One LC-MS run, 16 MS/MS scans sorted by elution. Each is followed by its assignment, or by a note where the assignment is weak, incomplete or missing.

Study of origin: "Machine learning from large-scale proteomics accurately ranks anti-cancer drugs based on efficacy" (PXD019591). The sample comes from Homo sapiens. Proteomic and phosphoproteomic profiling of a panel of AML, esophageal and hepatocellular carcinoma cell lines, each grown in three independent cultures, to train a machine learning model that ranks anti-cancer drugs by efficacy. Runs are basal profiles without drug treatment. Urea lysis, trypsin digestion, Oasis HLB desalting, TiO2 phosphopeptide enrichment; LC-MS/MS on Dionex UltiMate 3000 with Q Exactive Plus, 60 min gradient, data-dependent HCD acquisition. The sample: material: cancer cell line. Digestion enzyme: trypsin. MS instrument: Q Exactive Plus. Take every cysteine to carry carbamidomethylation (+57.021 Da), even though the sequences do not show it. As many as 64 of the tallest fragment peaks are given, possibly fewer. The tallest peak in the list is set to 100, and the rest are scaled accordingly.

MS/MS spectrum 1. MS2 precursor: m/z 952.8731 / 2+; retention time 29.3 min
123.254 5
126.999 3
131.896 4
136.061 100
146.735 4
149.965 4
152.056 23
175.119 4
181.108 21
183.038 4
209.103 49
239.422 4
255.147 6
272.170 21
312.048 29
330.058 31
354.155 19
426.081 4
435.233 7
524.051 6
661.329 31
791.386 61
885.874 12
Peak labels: 175.119 y1, 272.170 y2, 435.233 y3, 661.329 y5, 209.103 b2, 255.147 y2-NH3, 354.155 b3-H2O, 181.108 a2
Top hit: HAYEGSSSGNSS[Phospho]PEYPR
Posterior probability: 55%
Alternative assignments: HAYEGSS[Phospho]SGNSSPEYPR (10%); HAYEGSSS[Phospho]GNSSPEYPR (10%); HAYEGSSSGNS[Phospho]SPEYPR (10%); other (15%)

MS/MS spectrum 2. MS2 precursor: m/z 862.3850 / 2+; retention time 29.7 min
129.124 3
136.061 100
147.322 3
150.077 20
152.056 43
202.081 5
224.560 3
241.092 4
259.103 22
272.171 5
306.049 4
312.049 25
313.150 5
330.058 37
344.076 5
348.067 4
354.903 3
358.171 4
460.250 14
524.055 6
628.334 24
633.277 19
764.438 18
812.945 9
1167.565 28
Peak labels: 460.250 y4, 628.334 y6, 633.277 y12 2+, 202.081 b2, 259.103 b3, 358.171 b4, 1167.565 y12-H3PO4, 241.092 b3-H2O
Top hit: SNGVTPGTQSS[Phospho]PAPSTR
Posterior probability: 70%
Alternative assignments: SNGVTPGTQS[Phospho]SPAPSTR (15%); SNGVTPGT[Phospho]QSSPAPSTR (5%)

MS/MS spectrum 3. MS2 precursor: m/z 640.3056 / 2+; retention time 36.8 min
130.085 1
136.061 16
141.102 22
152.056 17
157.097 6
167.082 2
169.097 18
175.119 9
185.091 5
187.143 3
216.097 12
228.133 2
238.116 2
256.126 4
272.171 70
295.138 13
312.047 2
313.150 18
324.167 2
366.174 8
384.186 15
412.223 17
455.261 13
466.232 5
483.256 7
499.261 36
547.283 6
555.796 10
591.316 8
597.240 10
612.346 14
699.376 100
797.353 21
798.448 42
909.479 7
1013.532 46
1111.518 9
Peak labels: 175.119 y1, 272.171 y2, 597.240 y5, 797.353 y7, 1111.518 y10, 169.097 b2, 256.126 b3, 384.186 b4, 483.256 b5, 499.261 y5-H3PO4, 612.346 y6-H3PO4, 699.376 y7-H3PO4, 798.448 y8-H3PO4, 1013.532 y10-H3PO4, 555.796 y11-H3PO4 2+, 238.116 b3-H2O, 366.174 b4-H2O, 466.232 b5-NH3, 141.102 a2, 228.133 a3, 455.261 a5, 591.316 parent-H3PO4 2+, 157.097 internal-PS-CO, 167.082 internal-PS-H2O, 185.091 internal-PS, 216.097 internal-SQ, 295.138 internal-PSQ-H2O, 313.150 internal-PSQ
Top hit: APSQVSISAS[Phospho]PR
Posterior probability: 95%
Alternative assignments: none found

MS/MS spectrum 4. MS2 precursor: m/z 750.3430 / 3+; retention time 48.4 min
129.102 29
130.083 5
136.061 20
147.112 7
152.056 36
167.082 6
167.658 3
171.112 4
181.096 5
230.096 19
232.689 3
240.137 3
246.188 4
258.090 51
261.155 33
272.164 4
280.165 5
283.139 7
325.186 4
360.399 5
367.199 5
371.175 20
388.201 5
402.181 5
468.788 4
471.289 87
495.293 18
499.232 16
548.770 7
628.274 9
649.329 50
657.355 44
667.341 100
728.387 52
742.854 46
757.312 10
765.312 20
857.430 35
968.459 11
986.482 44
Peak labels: 147.112 y1, 261.155 y3, 471.289 y5, 657.355 y7, 728.387 y8, 857.430 y9, 986.482 y10, 742.854 y14 2+, 765.312 b7, 129.102 y1-H2O, 968.459 y10-H2O, 548.770 y11-H2O 2+, 283.139 b3-H2O, 667.341 b7-H3PO4, 171.112 internal-LG, 230.096 internal-PC-CO, 258.090 internal-PC, 325.186 internal-PLGG, 371.175 internal-PCL, 402.181 internal-CLQ, 499.232 internal-PCLQ, 628.274 internal-PCLQE, 757.312 internal-PCLQEE
Top hit: DGKS[Phospho]PTVPCLQEEAGEPLGGK
Posterior probability: 80%
Alternative assignments: DGKSPT[Phospho]VPCLQEEAGEPLGGK (10%)

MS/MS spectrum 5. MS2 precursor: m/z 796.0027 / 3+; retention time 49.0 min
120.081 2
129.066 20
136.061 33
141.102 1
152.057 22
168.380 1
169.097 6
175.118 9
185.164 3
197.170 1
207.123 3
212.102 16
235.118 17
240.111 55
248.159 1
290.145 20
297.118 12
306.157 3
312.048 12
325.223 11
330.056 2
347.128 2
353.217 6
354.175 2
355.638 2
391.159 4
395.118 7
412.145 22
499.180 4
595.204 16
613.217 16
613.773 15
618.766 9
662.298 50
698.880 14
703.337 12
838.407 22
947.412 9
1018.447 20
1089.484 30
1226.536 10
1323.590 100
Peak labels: 175.118 y1, 290.145 y2, 703.337 y6, 947.412 y8, 1018.447 y9, 1089.484 y10, 1226.536 y11, 613.773 y11 2+, 1323.590 y12, 662.298 y12 2+, 838.407 y16 2+, 297.118 b3-H3PO4, 412.145 b4-H3PO4, 499.180 b5-H3PO4, 613.217 b6-H3PO4, 141.102 internal-PA-CO, 169.097 internal-PA, 207.123 internal-PH-CO, 212.102 internal-NP, 235.118 internal-PH, 306.157 internal-PHA, 353.217 internal-PAAI, 354.175 internal-NPAA
Top hit: [Acetyl]-S[Phospho]QGDSNPAAIPHAAEDIQGDDR
Posterior probability: 98%
Alternative assignments: none found

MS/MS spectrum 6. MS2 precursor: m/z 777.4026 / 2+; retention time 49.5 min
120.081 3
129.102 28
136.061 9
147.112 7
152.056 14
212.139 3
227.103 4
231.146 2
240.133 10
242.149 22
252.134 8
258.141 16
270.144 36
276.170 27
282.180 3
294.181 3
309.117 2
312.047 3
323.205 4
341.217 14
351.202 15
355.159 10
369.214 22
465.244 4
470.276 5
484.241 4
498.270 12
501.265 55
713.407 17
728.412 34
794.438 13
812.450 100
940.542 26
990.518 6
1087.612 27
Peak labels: 147.112 y1, 501.265 y4, 812.450 y7, 940.542 y8, 1087.612 y9, 129.102 y1-H2O, 258.141 y2-NH3, 484.241 y4-NH3, 794.438 y7-H2O, 270.144 b3-H3PO4, 369.214 b4-H3PO4, 728.412 parent-H3PO4 2+, 227.103 internal-PE, 276.170 internal-FK, 355.159 internal-PEQ, 120.081 F immonium
Top hit: S[Phospho]SLVFKPTLPEQK
Posterior probability: 50%
Alternative assignments: SS[Phospho]LVFKPTLPEQK (50%)

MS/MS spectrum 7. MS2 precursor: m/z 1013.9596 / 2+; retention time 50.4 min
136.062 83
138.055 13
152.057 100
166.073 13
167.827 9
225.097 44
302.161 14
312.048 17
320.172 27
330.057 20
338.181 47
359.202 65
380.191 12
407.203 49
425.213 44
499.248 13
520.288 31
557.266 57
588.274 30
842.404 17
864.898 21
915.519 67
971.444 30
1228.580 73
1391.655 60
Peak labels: 359.202 y3, 338.181 b3, 425.213 b4, 557.266 y5-H3PO4, 842.404 y8-H3PO4, 971.444 y9-H3PO4, 1228.580 y12-H3PO4, 1391.655 y13-H3PO4, 864.898 y16-H3PO4 2+, 320.172 b3-H2O, 407.203 b4-H2O, 520.288 b5-H2O, 225.097 internal-SH
Top hit: ISHSLYSGIEGLDES[Phospho]PSR
Posterior probability: 98%
Alternative assignments: none found

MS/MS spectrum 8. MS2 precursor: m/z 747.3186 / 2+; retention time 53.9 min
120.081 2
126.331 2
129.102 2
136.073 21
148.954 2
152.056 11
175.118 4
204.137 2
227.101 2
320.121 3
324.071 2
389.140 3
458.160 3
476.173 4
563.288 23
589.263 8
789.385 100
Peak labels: 175.118 y1, 563.288 y5, 789.385 y7, 320.121 b3-H3PO4, 227.101 internal-PE, 120.081 F immonium, 136.073 Y immonium
Top hit: YSS[Phospho]SSIPEPFGSR
Posterior probability: 25%
Alternative assignments: YSSSS[Phospho]IPEPFGSR (20%); YS[Phospho]SSSIPEPFGSR (15%); YSSS[Phospho]SIPEPFGSR (15%); other (25%)

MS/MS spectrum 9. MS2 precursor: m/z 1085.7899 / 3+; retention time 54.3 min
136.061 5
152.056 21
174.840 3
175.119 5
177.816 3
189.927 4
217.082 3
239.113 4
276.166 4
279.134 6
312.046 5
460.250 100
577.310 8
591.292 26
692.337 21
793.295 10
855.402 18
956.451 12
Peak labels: 175.119 y1, 276.166 y2, 460.250 y4, 591.292 y5, 692.337 y6, 855.402 y7, 956.451 y8, 239.113 b2, 577.310 b6-H3PO4, 217.082 internal-SE
Top hit: THAVS[Phospho]VSETDDYAEIIDEEDTYTMPSTR
Posterior probability: 40%
Alternative assignments: THAVSVS[Phospho]ETDDYAEIIDEEDTYTMPSTR (25%); THAVSVSET[Phospho]DDYAEIIDEEDTYTMPSTR (15%); THAVSVSETDDY[Phospho]AEIIDEEDTYTMPSTR (5%); other (15%)

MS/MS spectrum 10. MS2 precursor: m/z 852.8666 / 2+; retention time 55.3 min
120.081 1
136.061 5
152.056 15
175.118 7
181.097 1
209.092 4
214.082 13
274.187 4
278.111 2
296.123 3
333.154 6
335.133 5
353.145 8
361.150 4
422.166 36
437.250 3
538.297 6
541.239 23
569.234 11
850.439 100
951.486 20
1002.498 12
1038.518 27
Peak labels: 175.118 y1, 274.187 y2, 437.250 y3, 538.297 y4, 850.439 y8, 951.486 y9, 1038.518 y10, 209.092 b2, 296.123 b3, 353.145 b4, 278.111 b3-H2O, 335.133 b4-H2O, 422.166 b5-H3PO4, 569.234 b6-H3PO4, 181.097 a2, 120.081 F immonium
Top hit: [Gln->pyro-Glu]-QPSGS[Phospho]FSTPGSATYVR
Posterior probability: 90%
Alternative assignments: [Gln->pyro-Glu]-QPS[Phospho]GSFSTPGSATYVR (5%)

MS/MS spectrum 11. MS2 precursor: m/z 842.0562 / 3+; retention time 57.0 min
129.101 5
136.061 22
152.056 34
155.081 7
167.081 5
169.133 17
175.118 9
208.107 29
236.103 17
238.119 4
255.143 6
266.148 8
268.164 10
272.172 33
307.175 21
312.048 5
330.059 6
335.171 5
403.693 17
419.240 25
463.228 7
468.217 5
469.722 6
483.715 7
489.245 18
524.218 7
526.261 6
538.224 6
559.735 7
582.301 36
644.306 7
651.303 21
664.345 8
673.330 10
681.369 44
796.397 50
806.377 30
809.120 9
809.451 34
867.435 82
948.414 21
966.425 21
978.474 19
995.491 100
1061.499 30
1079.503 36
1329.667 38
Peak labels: 175.118 y1, 272.172 y2, 419.240 y3, 582.301 y4, 681.369 y5, 796.397 y6, 867.435 y7, 995.491 y8, 538.224 b5, 651.303 b6, 966.425 b9, 483.715 b9 2+, 1079.503 b10, 255.143 y2-NH3, 664.345 y5-NH3, 978.474 y8-NH3, 489.245 y8-H2O 2+, 948.414 b9-H2O, 1061.499 b10-H2O
Top hit: LDDGHLNNSLSS[Phospho]PVQADVYFPR
Posterior probability: 95%
Alternative assignments: none found

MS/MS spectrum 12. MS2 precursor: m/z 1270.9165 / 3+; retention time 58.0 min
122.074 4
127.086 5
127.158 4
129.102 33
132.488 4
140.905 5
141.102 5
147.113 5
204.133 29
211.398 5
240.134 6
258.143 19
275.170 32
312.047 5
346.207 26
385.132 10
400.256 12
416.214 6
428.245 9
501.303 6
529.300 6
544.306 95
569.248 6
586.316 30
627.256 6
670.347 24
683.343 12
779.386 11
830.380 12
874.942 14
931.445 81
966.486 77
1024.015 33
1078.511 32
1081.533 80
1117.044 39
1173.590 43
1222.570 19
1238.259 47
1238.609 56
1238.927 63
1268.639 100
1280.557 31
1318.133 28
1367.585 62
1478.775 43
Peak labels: 147.113 y1, 204.133 y2, 275.170 y3, 346.207 y4, 544.306 y6, 258.143 b2, 428.245 b4, 529.300 b5, 586.316 b6, 966.486 b10, 1268.639 b13, 1478.775 b15, 1024.015 b21 2+, 1081.533 b22 2+, 1117.044 b23 2+, 1173.590 b24 2+, 1318.133 b27 2+, 129.102 y1-H2O, 670.347 y8-H3PO4, 830.380 y9-H3PO4, 1280.557 y13-H3PO4, 1367.585 y14-H3PO4, 240.134 b2-H2O, 400.256 a4, 501.303 a5, 1238.259 parent-H3PO4 3+, 385.132 internal-GPDD, 627.256 internal-PDDAID
Top hit: KEGITGPPADSSKPIGPDDAIDALSSDFTCGS[Phospho]PTAAGK
Posterior probability: 99%
Alternative assignments: none found

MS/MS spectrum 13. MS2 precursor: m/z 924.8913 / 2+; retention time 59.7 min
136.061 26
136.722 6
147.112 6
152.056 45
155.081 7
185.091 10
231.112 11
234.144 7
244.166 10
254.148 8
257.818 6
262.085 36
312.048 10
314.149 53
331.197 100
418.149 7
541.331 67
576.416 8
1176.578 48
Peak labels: 147.112 y1, 234.144 y2, 331.197 y3, 541.331 y5, 1176.578 y10, 262.085 b2, 185.091 internal-PS
Top hit: TCS[Phospho]PFTEEFEPLPSK
Posterior probability: 90%
Alternative assignments: none found

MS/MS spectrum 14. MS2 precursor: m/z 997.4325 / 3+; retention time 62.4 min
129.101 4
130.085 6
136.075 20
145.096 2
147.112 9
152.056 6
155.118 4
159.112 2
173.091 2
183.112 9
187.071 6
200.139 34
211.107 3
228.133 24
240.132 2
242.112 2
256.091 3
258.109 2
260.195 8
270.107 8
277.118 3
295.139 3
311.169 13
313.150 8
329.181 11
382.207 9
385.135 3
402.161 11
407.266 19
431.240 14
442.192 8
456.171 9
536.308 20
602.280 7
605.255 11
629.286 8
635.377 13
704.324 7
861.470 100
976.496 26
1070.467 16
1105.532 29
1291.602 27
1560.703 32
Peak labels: 147.112 y1, 260.195 y2, 407.266 y3, 536.308 y4, 635.377 y5, 861.470 y7, 431.240 y7 2+, 976.496 y8, 1105.532 y9, 1291.602 y11, 228.133 b2, 329.181 b3, 629.286 b6, 1070.467 b10, 129.101 y1-H2O, 130.085 y1-NH3, 1560.703 y14-H3PO4, 211.107 b2-NH3, 311.169 b3-H2O, 382.207 b4-H2O, 200.139 a2, 145.096 internal-TA-CO, 173.091 internal-TA, 187.071 internal-EG, 258.109 internal-QE, 277.118 internal-EF, 295.139 internal-PSQ-H2O, 313.150 internal-PSQ, 402.161 internal-TAND, 442.192 internal-PSQE, 602.280 internal-PEVEF, 605.255 internal-PSQEY, 704.324 internal-PSQEYV, 136.075 Y immonium
Top hit: NLTANDPSQEYVAS[Phospho]EGEEDPEVEFLK
Posterior probability: 90%
Alternative assignments: none found

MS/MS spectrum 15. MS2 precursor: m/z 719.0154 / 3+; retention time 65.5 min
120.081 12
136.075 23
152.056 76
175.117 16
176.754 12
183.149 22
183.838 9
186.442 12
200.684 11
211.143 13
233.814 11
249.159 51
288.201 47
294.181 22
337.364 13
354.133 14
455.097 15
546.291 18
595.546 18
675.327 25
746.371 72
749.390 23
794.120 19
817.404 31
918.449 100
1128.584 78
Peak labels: 175.117 y1, 288.201 y2, 546.291 y4, 675.327 y5, 746.371 y6, 817.404 y7, 918.449 y8, 1128.584 y10, 249.159 a2, 183.149 internal-PL-CO, 211.143 internal-PL, 136.075 Y immonium
Top hit: YLLSQSS[Phospho]PAPLTAAEEELR
Posterior probability: 55%
Alternative assignments: YLLS[Phospho]QSSPAPLTAAEEELR (15%); YLLSQS[Phospho]SPAPLTAAEEELR (15%)

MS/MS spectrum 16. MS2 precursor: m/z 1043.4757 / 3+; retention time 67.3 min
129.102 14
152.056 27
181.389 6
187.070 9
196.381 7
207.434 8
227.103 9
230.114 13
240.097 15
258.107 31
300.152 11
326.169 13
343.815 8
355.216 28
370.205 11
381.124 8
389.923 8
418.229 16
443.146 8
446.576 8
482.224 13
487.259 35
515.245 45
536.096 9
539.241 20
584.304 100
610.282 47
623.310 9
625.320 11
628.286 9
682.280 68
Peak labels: 418.229 y4, 682.280 y6, 187.070 b2, 300.152 b3, 628.286 b6, 129.102 y1-H2O, 487.259 y5-H3PO4, 584.304 y6-H3PO4, 539.241 b5-H2O, 610.282 b6-H2O, 230.114 internal-EQ-CO, 240.097 internal-EQ-H2O, 258.107 internal-EQ, 326.169 internal-PVE, 370.205 internal-PSGK
Top hit: EGLEQALPSGKPSS[Phospho]PVELDLFGDPS[Phospho]PSSK
Posterior probability: 35%
Alternative assignments: EGLEQALPS[Phospho]GKPSSPVELDLFGDPS[Phospho]PSSK (10%); EGLEQALPSGKPS[Phospho]SPVELDLFGDPS[Phospho]PSSK (10%); other (45%)